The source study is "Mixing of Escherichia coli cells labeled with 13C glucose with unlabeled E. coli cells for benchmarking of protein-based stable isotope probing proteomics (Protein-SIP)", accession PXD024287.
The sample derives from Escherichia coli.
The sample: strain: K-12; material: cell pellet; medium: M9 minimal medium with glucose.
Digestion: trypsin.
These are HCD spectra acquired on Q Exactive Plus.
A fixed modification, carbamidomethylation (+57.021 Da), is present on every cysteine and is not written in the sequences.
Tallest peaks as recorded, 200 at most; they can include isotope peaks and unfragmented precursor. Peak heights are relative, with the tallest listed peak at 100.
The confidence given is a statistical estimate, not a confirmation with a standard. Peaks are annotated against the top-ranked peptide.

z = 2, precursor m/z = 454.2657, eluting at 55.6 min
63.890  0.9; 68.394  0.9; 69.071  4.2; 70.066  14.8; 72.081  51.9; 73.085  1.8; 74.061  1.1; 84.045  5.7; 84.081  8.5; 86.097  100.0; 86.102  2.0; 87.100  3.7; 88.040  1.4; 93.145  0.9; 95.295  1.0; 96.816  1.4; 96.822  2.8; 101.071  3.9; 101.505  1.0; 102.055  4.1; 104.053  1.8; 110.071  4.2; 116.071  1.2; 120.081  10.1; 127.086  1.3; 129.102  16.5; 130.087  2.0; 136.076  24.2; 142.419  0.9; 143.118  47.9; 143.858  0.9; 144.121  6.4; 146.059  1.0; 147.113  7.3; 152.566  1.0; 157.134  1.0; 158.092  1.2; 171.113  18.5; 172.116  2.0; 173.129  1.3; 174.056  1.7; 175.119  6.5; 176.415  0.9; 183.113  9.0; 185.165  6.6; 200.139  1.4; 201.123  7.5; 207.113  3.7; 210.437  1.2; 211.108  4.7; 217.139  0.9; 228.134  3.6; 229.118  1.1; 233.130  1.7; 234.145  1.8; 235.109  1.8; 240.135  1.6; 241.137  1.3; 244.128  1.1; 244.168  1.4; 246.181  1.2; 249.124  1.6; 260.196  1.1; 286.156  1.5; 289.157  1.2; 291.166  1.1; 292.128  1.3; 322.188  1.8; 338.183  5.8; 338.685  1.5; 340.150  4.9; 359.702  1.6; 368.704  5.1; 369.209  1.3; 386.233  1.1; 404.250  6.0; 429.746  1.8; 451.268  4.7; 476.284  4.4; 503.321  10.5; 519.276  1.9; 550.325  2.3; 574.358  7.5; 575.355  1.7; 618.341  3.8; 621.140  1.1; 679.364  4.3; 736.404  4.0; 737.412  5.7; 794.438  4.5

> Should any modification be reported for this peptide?
No, nothing to report.

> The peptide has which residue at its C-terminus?
It is lysine (K).

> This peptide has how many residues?
Peptide length = 9 residues.

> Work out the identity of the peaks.
86.097 (imm. L/I), 72.081 (imm. V), 143.118 (a2), 136.076 (imm. Y), 171.113 (b2), 129.102 (y1-H2O), 503.321 (y5), 183.113 (internal SI-H2O), 84.081 (imm. K-NH3), 201.123 (internal SI), 574.358 (y6), 147.113 (y1), 144.121 (a2+i), 404.250 (y4), 737.412 (y7), 794.438 (y8), 207.113 (internal YA-CO), 87.100 (imm. L/I+i), 228.134 (internal AVG), 130.087 (y1-NH3), 172.116 (b2+i), 73.085 (imm. V+i), 235.109 (internal YA), 292.128 (internal GYA), 173.129 (internal SI-CO), 244.128 (internal VGS), 260.196 (y2), 386.233 (y4-H2O)

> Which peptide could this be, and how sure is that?
IGYAVGSIK
Probability: 99%

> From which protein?
Beta-1,6-galactofuranosyltransferase WbbI (wbbI, P37749), residues 274 to 282.

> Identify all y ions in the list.
y1, y2, y4, y5, y6, y7 and y8.